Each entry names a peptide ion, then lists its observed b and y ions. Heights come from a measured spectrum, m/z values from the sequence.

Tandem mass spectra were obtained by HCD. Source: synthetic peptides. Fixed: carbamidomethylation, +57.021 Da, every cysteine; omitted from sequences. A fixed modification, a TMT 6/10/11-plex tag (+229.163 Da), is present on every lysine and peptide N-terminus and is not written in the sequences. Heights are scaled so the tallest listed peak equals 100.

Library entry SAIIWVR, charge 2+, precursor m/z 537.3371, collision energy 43
-----
• 501.323 [100%] b3
• 614.407 [85%] b4
• 175.119 [78%] y1
• 388.239 [45%] b2
• 317.202 [14%] b1
• 800.487 [14%] b5
• 460.267 [10%] y3
• 274.187 [8%] y2
• 757.472 [8%] y6
• 573.351 [7%] y4
• 686.435 [5%] y5
-----

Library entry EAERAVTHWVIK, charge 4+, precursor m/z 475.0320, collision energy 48
-----
• 376.276 [100%] y1
• 489.360 [89%] y2
• 358.200 [49%] b4++
• 588.428 [28%] y3
• 493.777 [26%] b7++
• 359.213 [21%] b1
• 562.307 [20%] b8++
• 559.292 [19%] b3
• 430.250 [17%] b2
• 393.719 [16%] b5++
• 443.253 [16%] b6++
• 986.547 [5%] b7
• 715.394 [4%] b4
• 786.431 [4%] b5
• 885.499 [3%] b6
• 774.508 [2%] y4
• 437.233 [1%] b9+++
-----

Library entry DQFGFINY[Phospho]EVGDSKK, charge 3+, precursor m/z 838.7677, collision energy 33
-----
• 410.786 [100%] y3++
• 376.276 [36%] y1
• 345.197 [23%] b1
• 824.414 [23%] b5
• 546.345 [20%] y6++
• 496.811 [19%] y5++
• 947.989 [16%] y12++
• 845.945 [13%] y10++
• 992.614 [13%] y5
• 937.498 [12%] b6
• 620.324 [11%] b3
• 820.566 [11%] y3
• 468.300 [10%] y4++
• 473.256 [9%] b2
• 1694.730 [9%] b12
• 677.346 [7%] b4
• 789.402 [7%] y9++
• 1051.541 [7%] b7
• 1021.524 [6%] y13++
• 1091.682 [6%] y6
• 1423.613 [6%] b9
• 367.270 [4%] y2++
• 1085.553 [4%] y14++
-----